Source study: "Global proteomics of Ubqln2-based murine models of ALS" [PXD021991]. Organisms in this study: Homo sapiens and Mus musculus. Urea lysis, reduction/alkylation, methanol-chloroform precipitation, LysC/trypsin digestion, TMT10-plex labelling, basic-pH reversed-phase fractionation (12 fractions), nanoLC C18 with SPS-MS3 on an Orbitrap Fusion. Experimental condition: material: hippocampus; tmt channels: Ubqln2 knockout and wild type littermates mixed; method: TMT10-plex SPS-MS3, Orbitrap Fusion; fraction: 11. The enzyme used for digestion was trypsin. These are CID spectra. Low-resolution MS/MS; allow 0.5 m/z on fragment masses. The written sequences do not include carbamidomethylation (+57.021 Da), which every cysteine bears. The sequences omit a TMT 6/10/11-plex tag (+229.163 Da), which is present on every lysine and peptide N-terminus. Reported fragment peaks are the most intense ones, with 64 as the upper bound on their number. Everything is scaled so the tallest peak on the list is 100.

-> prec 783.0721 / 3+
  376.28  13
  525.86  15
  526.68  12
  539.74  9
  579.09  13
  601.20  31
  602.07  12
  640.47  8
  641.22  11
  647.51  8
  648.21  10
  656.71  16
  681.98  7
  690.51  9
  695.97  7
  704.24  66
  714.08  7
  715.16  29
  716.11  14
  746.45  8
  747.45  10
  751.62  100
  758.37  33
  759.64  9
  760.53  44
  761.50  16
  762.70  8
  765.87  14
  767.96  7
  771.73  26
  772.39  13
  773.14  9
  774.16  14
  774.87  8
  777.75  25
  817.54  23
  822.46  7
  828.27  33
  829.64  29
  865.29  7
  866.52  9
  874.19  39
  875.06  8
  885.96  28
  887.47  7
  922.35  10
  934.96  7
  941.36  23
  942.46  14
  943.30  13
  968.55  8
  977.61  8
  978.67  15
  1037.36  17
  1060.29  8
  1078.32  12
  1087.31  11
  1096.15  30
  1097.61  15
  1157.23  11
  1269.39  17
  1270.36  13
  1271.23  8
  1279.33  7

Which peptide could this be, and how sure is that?
YSYDLNGNLHLLNPGNSAR
Assignment confidence: 99%

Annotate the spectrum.
539.74 -> y10^2 | 601.20 -> y6 | 602.07 -> y6 M+1 | 681.98 -> y13^2 | 704.24 -> b10^2 | 715.16 -> y7 | 716.11 -> y7 M+1 | 758.37 -> b4 | 760.53 -> b11^2 | 828.27 -> y8 | 874.19 -> b13^2 | 922.35 -> b14^2 | 941.36 -> y9 | 942.46 -> y9 M+1 | 1269.39 -> b9 | 1270.36 -> b9 M+1

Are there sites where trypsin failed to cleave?
None.

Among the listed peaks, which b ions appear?
b4, b9, b10, b11, b13 and b14.

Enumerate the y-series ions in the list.
y6, y7, y8, y9, y10 and y13.

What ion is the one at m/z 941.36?
That's y9 at m/z 941.36, in other words the last 9 residues (LLNPGNSAR), charge 1+.